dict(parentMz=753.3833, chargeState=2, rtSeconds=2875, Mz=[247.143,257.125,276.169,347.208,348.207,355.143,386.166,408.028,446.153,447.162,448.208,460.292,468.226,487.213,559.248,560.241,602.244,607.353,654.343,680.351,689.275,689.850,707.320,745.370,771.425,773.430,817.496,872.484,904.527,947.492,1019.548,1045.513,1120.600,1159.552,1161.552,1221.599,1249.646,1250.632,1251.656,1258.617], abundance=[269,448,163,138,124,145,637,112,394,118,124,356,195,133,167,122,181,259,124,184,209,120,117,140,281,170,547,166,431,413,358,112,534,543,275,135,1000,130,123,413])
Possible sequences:
  [Carbamidomethyl]-AQETDSPLFLATR, 70%
Interpreted peaks:
b2: 257.125
y2: 276.169
y3: 347.208
b3: 386.166
y4: 460.292
b4: 487.213
b5: 602.244
y5: 607.353
y12-H2O++: 680.351
b6: 689.275
y7: 817.496
y8: 904.527
y9: 1019.548
y10: 1120.600
b10: 1159.552
y11: 1249.646

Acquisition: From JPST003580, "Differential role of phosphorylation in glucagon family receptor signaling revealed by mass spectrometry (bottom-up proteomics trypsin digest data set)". Material from Homo sapiens was analysed. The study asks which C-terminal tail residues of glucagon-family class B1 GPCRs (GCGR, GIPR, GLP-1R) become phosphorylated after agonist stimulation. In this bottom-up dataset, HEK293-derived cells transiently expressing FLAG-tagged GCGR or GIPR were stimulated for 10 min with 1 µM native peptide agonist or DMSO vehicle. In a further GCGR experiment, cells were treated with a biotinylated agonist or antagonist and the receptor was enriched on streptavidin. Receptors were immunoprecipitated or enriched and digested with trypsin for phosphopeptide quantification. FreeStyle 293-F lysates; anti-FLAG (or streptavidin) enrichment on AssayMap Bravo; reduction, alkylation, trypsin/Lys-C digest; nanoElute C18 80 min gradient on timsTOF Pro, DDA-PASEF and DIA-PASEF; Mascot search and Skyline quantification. Conditions of this sample: strain: FreeStyle 293-F; material: cells; treatment: vehicle (DMSO); time: 10 min. The protease used was trypsin.